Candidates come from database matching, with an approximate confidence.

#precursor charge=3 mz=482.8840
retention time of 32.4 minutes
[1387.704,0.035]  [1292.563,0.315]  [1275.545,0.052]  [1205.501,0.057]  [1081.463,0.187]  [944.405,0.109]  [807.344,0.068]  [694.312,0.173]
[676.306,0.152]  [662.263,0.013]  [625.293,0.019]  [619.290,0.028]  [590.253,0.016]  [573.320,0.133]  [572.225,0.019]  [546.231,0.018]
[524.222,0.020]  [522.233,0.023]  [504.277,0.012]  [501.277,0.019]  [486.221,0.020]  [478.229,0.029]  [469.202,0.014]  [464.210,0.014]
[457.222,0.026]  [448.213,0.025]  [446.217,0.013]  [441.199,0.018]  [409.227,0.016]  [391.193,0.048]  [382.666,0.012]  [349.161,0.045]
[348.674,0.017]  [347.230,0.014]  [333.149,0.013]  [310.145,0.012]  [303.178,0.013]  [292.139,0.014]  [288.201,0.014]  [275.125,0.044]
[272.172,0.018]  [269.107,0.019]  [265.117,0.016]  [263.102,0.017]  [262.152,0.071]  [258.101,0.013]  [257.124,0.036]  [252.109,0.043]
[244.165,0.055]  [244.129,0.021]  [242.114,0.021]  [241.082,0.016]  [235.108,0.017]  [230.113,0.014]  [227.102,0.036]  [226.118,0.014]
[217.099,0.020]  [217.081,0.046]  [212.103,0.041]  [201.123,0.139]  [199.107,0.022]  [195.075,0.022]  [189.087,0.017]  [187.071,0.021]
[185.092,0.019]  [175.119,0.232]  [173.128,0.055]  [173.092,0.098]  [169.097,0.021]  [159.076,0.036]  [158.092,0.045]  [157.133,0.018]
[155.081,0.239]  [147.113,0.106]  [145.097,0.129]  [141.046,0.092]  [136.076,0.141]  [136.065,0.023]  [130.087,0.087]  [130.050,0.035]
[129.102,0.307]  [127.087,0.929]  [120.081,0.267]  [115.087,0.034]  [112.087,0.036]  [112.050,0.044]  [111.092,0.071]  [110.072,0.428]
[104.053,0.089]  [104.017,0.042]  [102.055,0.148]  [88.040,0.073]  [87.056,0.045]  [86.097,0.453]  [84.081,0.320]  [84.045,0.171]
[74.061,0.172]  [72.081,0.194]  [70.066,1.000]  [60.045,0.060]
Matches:
#1 GPPNHHMGPMSER [0.99]
PTMs: none | Molecular formula: C59H91N21O18S2 | Theoretical neutral mass: 1445.6292 Da | Error: +0.6 ppm | Matched intensity: 53% | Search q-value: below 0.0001 | Protein: pre-mRNA 3' end processing protein WDR33 (WDR33, Q9C0J8) | Protein's organism: Homo sapiens | Neutral mass: 1445.630 Da | Order taken from the database: G1-P2, P3-N4, S11-E12
Ion assignments: S immonium (60.045) | P immonium (70.066) | E-H2O immonium (84.045) | N immonium (87.056) | E immonium (102.055) | M immonium (104.053) | H immonium (110.072) | R-NH3 immonium (112.087) | a2+ (127.087) | b2+ (155.081) | y1-NH3+ (158.092) | y1+ (175.119) | internal SE-CO (189.087) | internal PN (212.103) | internal SE (217.081) | internal NH (252.109) | internal HM (269.107) | internal HH (275.125) | y5++ (310.145) | internal PNH (349.161) | y3+ (391.193) | internal PPNH (446.217) | internal PNHH (486.221) | y4+ (522.233) | y5+ (619.290) | y6+ (676.306) | y7+ (807.344) | y8+ (944.405) | y9+ (1081.463) | y11-NH3+ (1275.545) | y11+ (1292.563)

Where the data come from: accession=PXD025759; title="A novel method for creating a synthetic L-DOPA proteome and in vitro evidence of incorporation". The sample is from Homo sapiens. Experimental condition: strain: SH-SY5Y; material: cell lysate tryptic digest (pooled, untreated cells); treatment: none (unconverted control digest); dose: none. Protease: trypsin. The spectra were recorded on Q Exactive.